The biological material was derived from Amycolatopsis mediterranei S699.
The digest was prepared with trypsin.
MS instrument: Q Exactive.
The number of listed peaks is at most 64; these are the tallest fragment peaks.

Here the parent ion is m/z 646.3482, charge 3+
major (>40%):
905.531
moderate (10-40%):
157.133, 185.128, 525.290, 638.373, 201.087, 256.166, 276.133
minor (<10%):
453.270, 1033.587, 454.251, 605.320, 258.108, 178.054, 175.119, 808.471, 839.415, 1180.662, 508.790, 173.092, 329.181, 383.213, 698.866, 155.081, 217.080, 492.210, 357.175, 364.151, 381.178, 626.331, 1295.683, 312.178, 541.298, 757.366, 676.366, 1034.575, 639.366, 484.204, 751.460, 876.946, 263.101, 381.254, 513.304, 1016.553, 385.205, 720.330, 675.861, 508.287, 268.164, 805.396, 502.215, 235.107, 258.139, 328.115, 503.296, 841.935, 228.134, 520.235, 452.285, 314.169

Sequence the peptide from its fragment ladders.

Precursor: m/z 646.3482; charge: 3+; neutral mass: 1936.023 Da.

From the C-terminus, the y series, with water plus one proton (19.018) as its origin:
y1 175.119: +156.101 = R
y2 312.178: +137.059 = H
y3 383.213: +71.035 = A
y4 454.251: +71.038 = A
y5 525.290: +71.039 = A
y6 638.373: +113.083 = L/I
y7 751.460: +113.087 = L/I
y8 808.471: +57.011 = G
y9 905.531: +97.060 = P
y10 1033.587: +128.056 = Q
y11 1180.662: +147.075 = F
y12 1295.683: +115.021 = D
Taking the last y ion from MH+ leaves 641.35 = an open gap

Reading from the N-terminal end, the b series starts at a proton (1.007):
b2 185.128: +184.121 = maybe A + L/I; order not shown
b3 256.166: +71.038 = A
b4 385.205: +129.039 = E
b ion 541.298: +156.093 = maybe R, or G + V; order not shown
b ion 757.366: +216.068 = maybe D + T, or E + S; order not shown

Given the precursor mass, the b ion at 541.298 and the y ion at 1295.683 break bonds that are 101.06 apart: T

Reading, N- to C-terminus: {184.121}AE{156.093}TDFQPGLLAAAHR (unresolved stretches are given as masses). I and L are not distinguished.

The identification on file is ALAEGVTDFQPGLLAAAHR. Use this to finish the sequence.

184.121 Da is AL, whose residues add up to 184.121.
156.093 Da is GV, whose residues add up to 156.090.
Total: 1936.017 Da calculated, 1936.023 Da from the precursor.

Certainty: confident
What each peak is:
m/z 155.08: int(PG)
m/z 157.13: a2
m/z 173.09: int(AE-CO)
m/z 175.12: y1
m/z 185.13: b2
m/z 201.09: int(AE)
m/z 217.08: int(TD)
m/z 235.11: int(DF-CO)
m/z 256.17: b3
m/z 258.11: int(AEG)
m/z 263.10: int(DF)
m/z 268.16: int(PGL)
m/z 276.13: int(FQ)
m/z 312.18: y2
m/z 314.17: int(LAE)
m/z 357.18: int(AEGV)
m/z 364.15: int(TDF)
m/z 383.21: y3
m/z 385.21: b4
m/z 452.29: int(PGLLA)
m/z 453.27: y9++
m/z 454.25: y4
m/z 492.21: int(TDFQ)
m/z 508.79: y10-NH3++
m/z 513.30: a6
m/z 525.29: y5
m/z 541.30: b6
m/z 638.37: y6
m/z 698.87: y13++
m/z 751.46: y7
m/z 757.37: b8
m/z 808.47: y8
m/z 876.95: y17++
m/z 905.53: y9
m/z 1016.55: y10-NH3
m/z 1033.59: y10
m/z 1180.66: y11
m/z 1295.68: y12